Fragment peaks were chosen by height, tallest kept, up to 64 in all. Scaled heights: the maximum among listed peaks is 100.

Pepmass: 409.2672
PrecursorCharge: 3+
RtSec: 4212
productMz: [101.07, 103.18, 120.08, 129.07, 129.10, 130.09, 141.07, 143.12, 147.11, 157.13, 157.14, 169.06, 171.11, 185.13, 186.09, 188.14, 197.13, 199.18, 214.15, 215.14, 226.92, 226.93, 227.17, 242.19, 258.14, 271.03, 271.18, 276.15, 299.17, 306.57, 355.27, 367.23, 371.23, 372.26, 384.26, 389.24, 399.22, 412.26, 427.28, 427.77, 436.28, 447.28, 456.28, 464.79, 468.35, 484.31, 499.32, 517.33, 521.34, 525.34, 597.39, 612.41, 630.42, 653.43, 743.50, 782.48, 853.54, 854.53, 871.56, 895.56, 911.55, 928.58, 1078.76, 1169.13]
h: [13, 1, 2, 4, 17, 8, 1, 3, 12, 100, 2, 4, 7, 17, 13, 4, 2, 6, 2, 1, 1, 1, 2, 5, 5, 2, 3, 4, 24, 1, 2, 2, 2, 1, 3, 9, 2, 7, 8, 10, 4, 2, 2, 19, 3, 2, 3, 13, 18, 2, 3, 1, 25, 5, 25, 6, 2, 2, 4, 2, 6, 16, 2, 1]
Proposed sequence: AILGQIIKLEK (confident, 99%)
Mods: none
Molecular formula: C57H104N14O15
Calculated monoisotopic mass: 1224.7806 Da
Mass error: -0.6 ppm
Termini: one end was not made by the enzyme
What each peak is: imm(Q) 101.07, y1-H2O 129.10, y1-NH3 130.09, internal LG-CO 143.12, y1 147.11, a2 157.13, internal LG 171.11, b2 185.13, internal GQ 186.09, internal IL-CO 199.18, internal IL 227.17, internal IK 242.19, y2-H2O 258.14, y2 276.15, internal LGQ 299.17, internal IIK 355.27, y3-H2O 371.23, y6(2+) 372.26, y3 389.24, internal ILGQ 412.26, y7-H2O(2+) 427.28, y7-NH3(2+) 427.77, y7(2+) 436.28, y8-NH3(2+) 456.28, y8(2+) 464.79, internal IIKL 468.35, internal IKLE 484.31, y4-H2O 499.32, y4 517.33, y9(2+) 521.34, y5-H2O 612.41, y5 630.42, y6 743.50, y7-H2O 853.54, y7-NH3 854.53, y7 871.56, y8-NH3 911.55, y8 928.58

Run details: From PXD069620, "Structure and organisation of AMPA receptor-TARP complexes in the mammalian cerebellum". Source species: Sus scrofa domesticus. Recorded for this sample: material: cerebellar synaptosome AMPA receptor complexes; treatment: GluA4 nanobody (Nb74) pull-down. Digestion protease: trypsin. MS2 spectra: HCD, acquired on Q Exactive Plus.